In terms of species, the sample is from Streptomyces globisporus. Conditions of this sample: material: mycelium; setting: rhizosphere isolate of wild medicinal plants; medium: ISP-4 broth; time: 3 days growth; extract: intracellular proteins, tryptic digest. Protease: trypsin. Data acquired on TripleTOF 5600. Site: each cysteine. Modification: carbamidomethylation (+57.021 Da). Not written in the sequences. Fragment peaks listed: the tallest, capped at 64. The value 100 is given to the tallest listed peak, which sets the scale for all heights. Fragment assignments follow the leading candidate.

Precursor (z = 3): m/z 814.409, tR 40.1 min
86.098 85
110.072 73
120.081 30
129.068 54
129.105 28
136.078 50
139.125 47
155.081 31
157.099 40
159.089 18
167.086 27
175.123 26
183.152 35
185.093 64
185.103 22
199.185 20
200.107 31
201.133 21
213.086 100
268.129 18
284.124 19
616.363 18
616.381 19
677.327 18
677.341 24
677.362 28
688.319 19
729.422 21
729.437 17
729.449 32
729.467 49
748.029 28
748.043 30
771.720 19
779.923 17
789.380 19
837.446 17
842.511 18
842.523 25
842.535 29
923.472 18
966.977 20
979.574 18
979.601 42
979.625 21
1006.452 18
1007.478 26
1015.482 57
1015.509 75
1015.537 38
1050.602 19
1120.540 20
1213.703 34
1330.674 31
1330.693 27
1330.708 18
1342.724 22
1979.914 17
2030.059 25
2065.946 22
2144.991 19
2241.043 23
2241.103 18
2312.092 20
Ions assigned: {"imm(L/I)": 86.098, "y18^2+": 1015.509, "imm(H)": 110.072, "b2": 129.068, "imm(Y)": 136.078, "y6": 729.467, "y8": 979.601, "y10": 1213.703, "y20^3+": 748.043, "y7": 842.535, "y18": 2030.059, "y11": 1342.724, "y17^2+": 966.977, "internal APD": 284.124, "y5": 616.381, "y21^3+": 771.720, "y16^2+": 923.472, "y13^2+": 779.923}
Proposed peptides:
1) GAAPDPSTADSEEYAHILTLLNR	90%
Mods: none
Calculated monoisotopic mass: 2440.1870 Da
Matched intensity: 35%
Bonds covered: 12 of 22
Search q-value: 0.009
Protein match: Adenosylhomocysteinase (ahcY, A0ABM9H7V4)
Species: Streptomyces globisporus
Neutral mass: 2440.205 Da